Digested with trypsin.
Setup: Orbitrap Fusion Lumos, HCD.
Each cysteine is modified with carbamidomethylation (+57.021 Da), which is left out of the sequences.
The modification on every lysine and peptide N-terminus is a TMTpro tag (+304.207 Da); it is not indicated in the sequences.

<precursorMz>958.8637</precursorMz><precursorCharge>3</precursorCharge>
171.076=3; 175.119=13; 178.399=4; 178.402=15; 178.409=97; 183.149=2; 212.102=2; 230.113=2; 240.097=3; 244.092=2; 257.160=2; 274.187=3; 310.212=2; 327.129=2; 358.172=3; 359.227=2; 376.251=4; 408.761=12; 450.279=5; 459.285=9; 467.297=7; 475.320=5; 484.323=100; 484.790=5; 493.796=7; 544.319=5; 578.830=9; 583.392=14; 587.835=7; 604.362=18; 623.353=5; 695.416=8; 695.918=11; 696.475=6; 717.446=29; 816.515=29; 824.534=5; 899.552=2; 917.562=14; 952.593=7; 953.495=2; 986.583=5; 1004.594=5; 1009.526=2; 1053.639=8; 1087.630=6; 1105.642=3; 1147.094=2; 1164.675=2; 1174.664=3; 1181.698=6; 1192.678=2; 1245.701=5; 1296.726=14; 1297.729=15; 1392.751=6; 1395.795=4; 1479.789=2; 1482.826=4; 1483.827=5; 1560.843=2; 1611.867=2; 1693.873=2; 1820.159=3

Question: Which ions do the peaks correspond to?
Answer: 175.119 y1+ +R; 274.187 y2+ +V; 484.323 y4+ +PL; 583.392 y5+ +V; 696.475 y6+ +L; 824.534 y7+ +Q; 952.593 y8+ +Q; 1053.639 y9+ +T; 1181.698 y10+ +Q; 1296.726 y11+ +D; 1395.795 y12+ +V; 1482.826 y13+ +S; 1611.867 y14+ +E; 376.251 b1+ +A; 475.320 b2+ +V; 604.362 b3+ +E; 717.446 b4+ +I; 816.515 b5+ +V; 917.562 b6+ +T; 1004.594 b7+ +S; 1105.642 b8+ +T; 1192.678 b9+ +S; 1392.751 b11+ +AE; 1479.789 b12+ +S; 1693.873 b14+ +VD; 257.160 y2-NH3+; 467.297 y4-NH3+; 1164.675 y10-NH3+; 899.552 b6-H2O+; 986.583 b7-H2O+; 1087.630 b8-H2O+; 1174.664 b9-H2O+; 1245.701 b10-H2O+; 1560.843 b13-H2O+; 212.102 int(QT-H2O); 230.113 int(QT); 244.092 int(DQ); 310.212 int(LVP); 358.172 int(QTQ); 1297.729 y11+ iso1; 1483.827 y13+ iso1

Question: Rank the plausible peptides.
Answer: AVEIVTSTSAESVDQTQQLVPLVR (0.99)

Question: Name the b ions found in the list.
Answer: b1, b2, b3, b4, b5, b6, b7, b8, b9, b11, b12 and b14.

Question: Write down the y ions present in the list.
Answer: y1, y2, y4, y5, y6, y7, y8, y9, y10, y11, y12, y13 and y14.